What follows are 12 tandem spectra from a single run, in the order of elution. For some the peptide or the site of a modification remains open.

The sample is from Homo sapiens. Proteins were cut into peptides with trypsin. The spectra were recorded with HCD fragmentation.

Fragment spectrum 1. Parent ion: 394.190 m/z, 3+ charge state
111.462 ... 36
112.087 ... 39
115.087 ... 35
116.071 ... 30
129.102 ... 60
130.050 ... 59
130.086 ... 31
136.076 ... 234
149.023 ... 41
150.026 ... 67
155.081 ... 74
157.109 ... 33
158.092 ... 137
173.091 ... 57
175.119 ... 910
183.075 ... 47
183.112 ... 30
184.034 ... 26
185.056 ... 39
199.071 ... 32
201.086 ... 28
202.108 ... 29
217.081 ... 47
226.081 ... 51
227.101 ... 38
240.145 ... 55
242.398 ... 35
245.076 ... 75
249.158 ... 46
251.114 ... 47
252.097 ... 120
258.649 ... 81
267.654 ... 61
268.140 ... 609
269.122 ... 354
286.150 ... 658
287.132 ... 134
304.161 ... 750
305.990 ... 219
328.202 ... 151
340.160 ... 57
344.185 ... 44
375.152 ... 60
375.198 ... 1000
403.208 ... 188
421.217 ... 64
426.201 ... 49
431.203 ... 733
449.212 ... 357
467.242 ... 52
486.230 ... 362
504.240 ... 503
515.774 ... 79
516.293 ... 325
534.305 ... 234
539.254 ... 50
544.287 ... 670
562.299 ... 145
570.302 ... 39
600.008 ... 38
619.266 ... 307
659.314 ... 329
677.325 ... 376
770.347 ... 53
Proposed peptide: Q(deam)RYLDEAER (prob. 0.99)
Cleavages seen: 7 of 8 | Organism: Homo sapiens | Order not shown by the fragments: Q1-R2
Annotated peaks: 175.119 (y1 +R), 304.161 (y2 +E), 375.198 (y3 +A), 504.240 (y4 +E), 619.266 (y5 +D), 286.150 (b2 +Q(deam)R), 449.212 (b3 +Y), 562.299 (b4 +L), 677.325 (b5 +D), 157.109 (y1-H2O), 158.092 (y1-NH3), 287.132 (y2-NH3), 486.230 (y4-H2O), 268.140 (b2-H2O), 269.122 (b2-NH3), 431.203 (b3-H2O), 544.287 (b4-H2O), 659.314 (b5-H2O), 421.217 (a3), 534.305 (a4), 173.091 (int(EA-CO)), 183.075 (int(EA-H2O)), 201.086 (int(EA)), 217.081 (int(DE-CO)), 245.076 (int(DE)), 112.087 (immonium R-NH3), 136.076 (immonium Y)

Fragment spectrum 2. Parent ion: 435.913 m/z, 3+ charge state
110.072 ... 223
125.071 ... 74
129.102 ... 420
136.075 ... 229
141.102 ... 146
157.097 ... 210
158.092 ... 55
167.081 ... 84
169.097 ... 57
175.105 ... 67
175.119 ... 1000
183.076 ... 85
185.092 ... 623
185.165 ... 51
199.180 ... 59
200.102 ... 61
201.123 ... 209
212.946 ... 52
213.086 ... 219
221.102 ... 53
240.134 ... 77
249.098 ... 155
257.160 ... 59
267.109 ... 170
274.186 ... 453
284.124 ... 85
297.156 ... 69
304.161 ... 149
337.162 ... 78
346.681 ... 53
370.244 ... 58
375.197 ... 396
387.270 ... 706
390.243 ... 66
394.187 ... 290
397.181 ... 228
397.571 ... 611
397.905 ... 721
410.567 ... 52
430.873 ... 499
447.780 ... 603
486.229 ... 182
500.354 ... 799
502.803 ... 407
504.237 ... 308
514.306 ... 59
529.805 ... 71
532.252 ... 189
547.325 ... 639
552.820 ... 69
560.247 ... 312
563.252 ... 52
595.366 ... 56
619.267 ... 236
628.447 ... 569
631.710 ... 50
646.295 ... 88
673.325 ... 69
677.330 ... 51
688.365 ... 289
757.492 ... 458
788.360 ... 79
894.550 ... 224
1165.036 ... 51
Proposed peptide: DPAQHEKLIVR (prob. 0.99)
Cleavages seen: 10 of 10 | Organism: Homo sapiens | Order not shown by the fragments: none
Annotated peaks: 175.119 (y1 +R), 274.186 (y2 +V), 387.270 (y3 +I), 500.354 (y4 +L), 628.447 (y5 +K), 757.492 (y6 +E), 894.550 (y7 +H), 447.780 (y7(2+)), 547.325 (y9(2+) +AQ), 397.571 (y10(3+) +P), 213.086 (b2 +DP), 284.124 (b3 +A), 158.092 (y1-NH3), 257.160 (y2-NH3), 370.244 (y3-NH3), 502.803 (y8-H2O(2+)), 788.360 (b7-H2O), 185.092 (a2), 141.102 (int(PA-CO)), 169.097 (int(PA)), 200.102 (int(AQ)), 249.098 (int(HE-H2O)), 267.109 (int(HE)), 297.156 (int(PAQ)), 337.162 (int(AQH)), 563.252 (int(PAQHE)), 110.072 (immonium H), 397.905 (y10(3+) M+1)

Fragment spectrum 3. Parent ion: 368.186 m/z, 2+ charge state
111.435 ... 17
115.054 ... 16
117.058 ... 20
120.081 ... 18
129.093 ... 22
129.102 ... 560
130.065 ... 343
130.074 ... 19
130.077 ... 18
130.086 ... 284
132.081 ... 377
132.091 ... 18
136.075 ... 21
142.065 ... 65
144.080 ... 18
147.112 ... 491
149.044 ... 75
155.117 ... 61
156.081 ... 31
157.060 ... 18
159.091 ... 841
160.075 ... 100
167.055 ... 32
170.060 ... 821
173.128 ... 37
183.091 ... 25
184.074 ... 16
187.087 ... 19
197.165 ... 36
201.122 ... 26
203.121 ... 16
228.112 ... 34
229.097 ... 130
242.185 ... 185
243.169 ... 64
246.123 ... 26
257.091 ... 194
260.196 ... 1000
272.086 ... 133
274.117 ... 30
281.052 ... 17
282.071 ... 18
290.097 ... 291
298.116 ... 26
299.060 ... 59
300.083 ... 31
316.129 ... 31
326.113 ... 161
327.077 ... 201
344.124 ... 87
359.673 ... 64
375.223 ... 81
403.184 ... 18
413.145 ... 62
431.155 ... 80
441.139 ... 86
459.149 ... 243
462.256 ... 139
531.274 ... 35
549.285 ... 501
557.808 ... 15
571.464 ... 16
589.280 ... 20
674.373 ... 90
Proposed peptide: WSSDLK (prob. 0.99)
Cleavages seen: 5 of 5 | Organism: Homo sapiens | Order not shown by the fragments: none
Annotated peaks: 147.112 (y1 +K), 260.196 (y2 +L), 375.223 (y3 +D), 462.256 (y4 +S), 549.285 (y5 +S), 274.117 (b2 +WS), 129.102 (y1-H2O), 130.086 (y1-NH3), 242.185 (y2-H2O), 243.169 (y2-NH3), 531.274 (y5-H2O), 246.123 (a2), 359.673 (precursor-NH3(2+)), 272.086 (int(SSD-H2O)), 290.097 (int(SSD)), 403.184 (int(SSDL)), 159.091 (immonium W)

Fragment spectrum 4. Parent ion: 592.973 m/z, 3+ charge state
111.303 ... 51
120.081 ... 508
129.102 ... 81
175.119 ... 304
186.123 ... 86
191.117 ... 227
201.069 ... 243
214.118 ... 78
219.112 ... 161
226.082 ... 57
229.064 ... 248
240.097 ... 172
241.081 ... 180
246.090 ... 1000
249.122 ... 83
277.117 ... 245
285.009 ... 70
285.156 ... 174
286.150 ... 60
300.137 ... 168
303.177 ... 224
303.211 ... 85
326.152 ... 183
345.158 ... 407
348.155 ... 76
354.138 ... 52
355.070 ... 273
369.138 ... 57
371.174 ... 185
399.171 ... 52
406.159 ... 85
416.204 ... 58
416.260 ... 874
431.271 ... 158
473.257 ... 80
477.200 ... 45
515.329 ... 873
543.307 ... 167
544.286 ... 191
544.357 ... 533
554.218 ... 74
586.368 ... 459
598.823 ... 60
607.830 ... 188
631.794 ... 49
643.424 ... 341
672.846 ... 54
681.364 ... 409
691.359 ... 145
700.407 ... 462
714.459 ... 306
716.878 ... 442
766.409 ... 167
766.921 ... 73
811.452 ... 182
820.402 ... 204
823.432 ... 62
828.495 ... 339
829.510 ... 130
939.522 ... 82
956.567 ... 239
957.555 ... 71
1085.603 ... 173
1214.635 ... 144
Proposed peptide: not identified

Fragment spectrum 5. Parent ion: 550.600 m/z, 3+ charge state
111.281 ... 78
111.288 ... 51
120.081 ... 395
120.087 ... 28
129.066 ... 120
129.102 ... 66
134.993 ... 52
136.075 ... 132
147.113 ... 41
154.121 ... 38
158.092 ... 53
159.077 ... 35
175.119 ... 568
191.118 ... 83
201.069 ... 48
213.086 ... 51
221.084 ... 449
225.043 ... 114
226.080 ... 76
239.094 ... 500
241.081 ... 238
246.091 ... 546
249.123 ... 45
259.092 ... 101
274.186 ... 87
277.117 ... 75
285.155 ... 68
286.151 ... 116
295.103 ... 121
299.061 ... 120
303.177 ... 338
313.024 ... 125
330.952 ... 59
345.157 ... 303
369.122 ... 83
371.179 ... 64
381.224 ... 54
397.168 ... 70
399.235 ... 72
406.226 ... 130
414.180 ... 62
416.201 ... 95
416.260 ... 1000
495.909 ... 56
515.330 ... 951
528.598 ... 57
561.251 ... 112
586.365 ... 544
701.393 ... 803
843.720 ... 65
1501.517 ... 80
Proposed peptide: MNVAFEEQN(deam)AVLQR (prob. 0.99)
Cleavages seen: 9 of 13 | Organism: Homo sapiens | Order not shown by the fragments: M1-N2, F5-Q8
Annotated peaks: 175.119 (y1 +R), 303.177 (y2 +Q), 416.260 (y3 +L), 515.330 (y4 +V), 586.365 (y5 +A), 701.393 (y6 +N(deam)), 246.091 (b2 +MN), 345.157 (b3 +V), 416.201 (b4 +A), 158.092 (y1-NH3), 286.151 (y2-NH3), 399.235 (y3-NH3), 241.081 (int(EE-H2O)), 249.123 (int(FE-CO)), 259.092 (int(EE)), 277.117 (int(FE)), 285.155 (int(NVA)), 120.081 (immonium F)

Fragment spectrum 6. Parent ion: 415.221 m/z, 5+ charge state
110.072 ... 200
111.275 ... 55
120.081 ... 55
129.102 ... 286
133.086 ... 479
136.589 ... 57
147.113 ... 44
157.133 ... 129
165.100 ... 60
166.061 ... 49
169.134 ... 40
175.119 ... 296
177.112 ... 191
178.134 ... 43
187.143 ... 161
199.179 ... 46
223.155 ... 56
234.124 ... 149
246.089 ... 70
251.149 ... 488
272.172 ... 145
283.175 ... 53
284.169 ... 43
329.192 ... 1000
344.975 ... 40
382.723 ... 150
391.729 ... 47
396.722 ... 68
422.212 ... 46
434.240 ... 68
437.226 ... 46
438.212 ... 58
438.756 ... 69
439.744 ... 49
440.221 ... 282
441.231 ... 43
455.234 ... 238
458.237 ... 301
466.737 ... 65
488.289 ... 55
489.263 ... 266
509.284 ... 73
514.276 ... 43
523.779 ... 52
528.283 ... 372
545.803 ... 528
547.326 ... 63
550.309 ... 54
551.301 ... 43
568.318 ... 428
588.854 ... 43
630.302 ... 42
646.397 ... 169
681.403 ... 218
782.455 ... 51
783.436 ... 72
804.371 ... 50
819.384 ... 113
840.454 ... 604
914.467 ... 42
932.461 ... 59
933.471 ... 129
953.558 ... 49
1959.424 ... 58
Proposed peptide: IKKEDSSSGLMNTLLNGHK (prob. 0.90)
Cleavages seen: 8 of 18 | Organism: Homo sapiens | Order not shown by the fragments: I1-G9, M11-N12, N16-G17
Annotated peaks: 147.113 (y1 +K), 284.169 (y2 +H), 455.234 (y4 +NG), 568.318 (y5 +L), 681.403 (y6 +L), 782.455 (y7 +T), 391.729 (y7(2+)), 514.276 (y9(2+) +MN), 932.461 (b9), 466.737 (b9(2+)), 129.102 (y1-H2O), 437.226 (y4-H2O), 438.212 (y4-NH3), 551.301 (y5-NH3), 382.723 (y7-H2O(2+)), 439.744 (y8-H2O(2+)), 914.467 (b9-H2O), 110.072 (immonium H)

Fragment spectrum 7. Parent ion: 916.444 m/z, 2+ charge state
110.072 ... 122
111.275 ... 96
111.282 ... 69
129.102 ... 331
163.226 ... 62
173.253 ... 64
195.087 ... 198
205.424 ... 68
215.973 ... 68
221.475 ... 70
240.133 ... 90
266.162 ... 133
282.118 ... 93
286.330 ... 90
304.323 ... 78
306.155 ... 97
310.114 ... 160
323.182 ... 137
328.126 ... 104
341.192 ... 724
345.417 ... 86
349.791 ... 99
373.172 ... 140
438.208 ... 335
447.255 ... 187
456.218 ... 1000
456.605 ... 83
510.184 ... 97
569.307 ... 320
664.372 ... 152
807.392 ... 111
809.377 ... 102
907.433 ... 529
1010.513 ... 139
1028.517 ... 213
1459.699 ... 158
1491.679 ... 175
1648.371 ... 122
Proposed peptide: KEDSSSGLMNTLLN(deam)GHK (prob. 0.90)
Cleavages seen: 5 of 16 | Organism: Homo sapiens | Order not shown by the fragments: K1-D3, S4-L8, M9-L12, G15-K17
Annotated peaks: 341.192 (y3 +GHK), 456.218 (y4 +N(deam)), 569.307 (y5 +L), 1028.517 (y9), 1459.699 (y14), 373.172 (b3 +KED), 1491.679 (b14), 129.102 (y1-H2O), 266.162 (y2-H2O), 323.182 (y3-H2O), 438.208 (y4-H2O), 1010.513 (y9-H2O), 240.133 (b2-H2O), 907.433 (precursor-H2O(2+)), 195.087 (int(GH)), 310.114 (int(N(deam)GH)), 110.072 (immonium H)

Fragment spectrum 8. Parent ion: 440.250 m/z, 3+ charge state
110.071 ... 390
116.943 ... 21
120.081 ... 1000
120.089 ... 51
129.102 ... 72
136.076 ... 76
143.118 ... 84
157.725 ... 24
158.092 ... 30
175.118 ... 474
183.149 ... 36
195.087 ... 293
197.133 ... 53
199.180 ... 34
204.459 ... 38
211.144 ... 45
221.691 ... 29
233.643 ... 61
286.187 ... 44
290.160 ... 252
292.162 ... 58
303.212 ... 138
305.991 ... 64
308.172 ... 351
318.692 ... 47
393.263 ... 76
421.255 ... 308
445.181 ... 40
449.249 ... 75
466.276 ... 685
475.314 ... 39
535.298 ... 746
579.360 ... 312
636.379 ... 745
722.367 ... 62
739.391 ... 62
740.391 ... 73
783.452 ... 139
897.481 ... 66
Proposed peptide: HGLINFGIYKR isolated at M+1 (prob. 0.90)
Cleavages seen: 9 of 10 | Organism: Homo sapiens | Order not shown by the fragments: H1-G2
Annotated peaks: 175.118 (y1 +R), 303.212 (y2 +K), 466.276 (y3 +Y), 233.643 (y3(2+)), 579.360 (y4 +I), 636.379 (y5 +G), 318.692 (y5(2+)), 783.452 (y6 +F), 897.481 (y7 +N), 449.249 (y7(2+)), 195.087 (b2 +HG), 308.172 (b3 +L), 421.255 (b4 +I), 535.298 (b5 +N), 739.391 (b7 +FG), 158.092 (y1-NH3), 286.187 (y2-NH3), 290.160 (b3-H2O), 722.367 (b7-NH3), 393.263 (a4), 292.162 (int(YK)), 110.071 (immonium H), 120.081 (immonium F), 136.076 (immonium Y), 740.391 (b7 M+1)

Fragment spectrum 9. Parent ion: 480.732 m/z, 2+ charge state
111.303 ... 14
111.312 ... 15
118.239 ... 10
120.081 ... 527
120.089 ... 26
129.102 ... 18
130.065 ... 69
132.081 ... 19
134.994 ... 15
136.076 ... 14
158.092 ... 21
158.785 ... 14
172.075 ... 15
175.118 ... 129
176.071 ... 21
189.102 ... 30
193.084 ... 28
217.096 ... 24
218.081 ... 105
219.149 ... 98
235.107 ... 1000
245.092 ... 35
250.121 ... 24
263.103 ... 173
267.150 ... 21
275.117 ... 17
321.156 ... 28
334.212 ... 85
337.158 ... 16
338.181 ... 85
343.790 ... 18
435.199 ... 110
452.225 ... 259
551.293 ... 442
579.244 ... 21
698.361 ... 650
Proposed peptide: N(deam)FFVNYR (prob. 0.99)
Cleavages seen: 5 of 6 | Order not shown by the fragments: N1-F2
Annotated peaks: 175.118 (y1 +R), 338.181 (y2 +Y), 452.225 (y3 +N), 551.293 (y4 +V), 698.361 (y5 +F), 263.103 (b2 +N(deam)F), 158.092 (y1-NH3), 321.156 (y2-NH3), 435.199 (y3-NH3), 245.092 (b2-H2O), 235.107 (a2), 120.081 (immonium F), 136.076 (immonium Y)

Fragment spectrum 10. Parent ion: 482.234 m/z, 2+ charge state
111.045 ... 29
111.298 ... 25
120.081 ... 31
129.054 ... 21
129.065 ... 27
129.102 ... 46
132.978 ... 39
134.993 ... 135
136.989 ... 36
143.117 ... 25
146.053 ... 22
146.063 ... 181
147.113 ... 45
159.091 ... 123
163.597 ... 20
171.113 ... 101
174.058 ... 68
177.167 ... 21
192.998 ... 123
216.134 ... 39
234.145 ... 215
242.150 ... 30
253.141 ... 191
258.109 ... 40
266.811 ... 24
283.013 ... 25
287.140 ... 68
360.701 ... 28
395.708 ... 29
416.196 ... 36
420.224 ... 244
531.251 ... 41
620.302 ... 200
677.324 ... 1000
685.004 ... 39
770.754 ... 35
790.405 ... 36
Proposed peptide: (ac)-MLGAEWSK (prob. 0.99)
Cleavages seen: 6 of 7 | Organism: Homo sapiens | Order not shown by the fragments: A4-E5
Annotated peaks: 147.113 (y1 +K), 234.145 (y2 +S), 420.224 (y3 +W), 620.302 (y5 +AE), 677.324 (y6 +G), 790.405 (y7 +L), 395.708 (y7(2+)), 174.058 (b1 +(ac)-M), 287.140 (b2 +L), 129.102 (y1-H2O), 216.134 (y2-H2O), 531.251 (y4-H2O), 146.063 (a1), 129.065 (int(GA)), 143.117 (int(LG-CO)), 171.113 (int(LG)), 242.150 (int(LGA)), 258.109 (int(GAE)), 159.091 (immonium W)

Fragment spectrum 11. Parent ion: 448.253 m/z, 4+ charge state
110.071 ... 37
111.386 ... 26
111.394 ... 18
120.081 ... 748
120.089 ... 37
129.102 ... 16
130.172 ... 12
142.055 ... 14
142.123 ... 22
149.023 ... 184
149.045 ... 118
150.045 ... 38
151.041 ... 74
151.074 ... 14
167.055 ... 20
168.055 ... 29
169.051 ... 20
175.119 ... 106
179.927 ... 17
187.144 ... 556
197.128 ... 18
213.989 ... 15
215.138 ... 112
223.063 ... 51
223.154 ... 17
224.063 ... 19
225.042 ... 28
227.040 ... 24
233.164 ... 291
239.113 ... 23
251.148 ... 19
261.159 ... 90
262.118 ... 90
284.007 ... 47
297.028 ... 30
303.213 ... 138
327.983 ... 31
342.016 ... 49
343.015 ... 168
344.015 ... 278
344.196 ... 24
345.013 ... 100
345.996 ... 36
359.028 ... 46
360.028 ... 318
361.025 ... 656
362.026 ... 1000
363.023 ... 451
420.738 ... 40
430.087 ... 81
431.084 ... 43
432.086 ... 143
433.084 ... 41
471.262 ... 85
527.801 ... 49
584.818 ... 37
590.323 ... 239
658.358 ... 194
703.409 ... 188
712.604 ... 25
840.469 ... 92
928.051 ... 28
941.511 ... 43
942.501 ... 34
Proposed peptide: FLTIFNLTHISAEKR (prob. 0.99)
Cleavages seen: 10 of 14 | Organism: Homo sapiens | Order not shown by the fragments: F1-L2, T3-I4, S11-E13
Annotated peaks: 175.119 (y1 +R), 303.213 (y2 +K), 590.323 (y5 +SAE), 703.409 (y6 +I), 840.469 (y7 +H), 420.738 (y7(2+)), 941.511 (y8 +T), 471.262 (y8(2+)), 527.801 (y9(2+) +L), 584.818 (y10(2+) +N), 658.358 (y11(2+) +F), 261.159 (b2 +FL), 344.196 (b3-H2O), 233.164 (a2), 110.071 (immonium H), 120.081 (immonium F)

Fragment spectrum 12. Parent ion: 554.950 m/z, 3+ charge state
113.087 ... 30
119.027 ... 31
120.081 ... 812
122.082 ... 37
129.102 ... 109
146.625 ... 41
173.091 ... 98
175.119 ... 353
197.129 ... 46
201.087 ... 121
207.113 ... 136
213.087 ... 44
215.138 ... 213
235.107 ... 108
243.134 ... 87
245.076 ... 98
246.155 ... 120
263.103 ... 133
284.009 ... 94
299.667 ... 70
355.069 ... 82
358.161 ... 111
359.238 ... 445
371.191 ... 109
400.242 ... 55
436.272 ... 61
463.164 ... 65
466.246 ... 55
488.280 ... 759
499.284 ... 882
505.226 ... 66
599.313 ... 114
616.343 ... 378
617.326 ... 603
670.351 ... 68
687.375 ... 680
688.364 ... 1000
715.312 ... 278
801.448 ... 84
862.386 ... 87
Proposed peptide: LEDEIDFLAQELAR isolated at M+1 (prob. 0.90)
Cleavages seen: 10 of 13 | Organism: Homo sapiens | Order not shown by the fragments: L1-E2, E4-D6
Annotated peaks: 175.119 (y1 +R), 246.155 (y2 +A), 359.238 (y3 +L), 488.280 (y4 +E), 616.343 (y5 +Q), 687.375 (y6 +A), 243.134 (b2 +LE), 358.161 (b3 +D), 715.312 (b6 +EID), 862.386 (b7 +F), 599.313 (y5-NH3), 299.667 (y5-H2O(2+)), 670.351 (y6-NH3), 215.138 (a2), 235.107 (int(DF-CO)), 245.076 (int(ED)), 263.103 (int(DF)), 371.191 (int(QEL)), 505.226 (int(EIDF)), 120.081 (immonium F)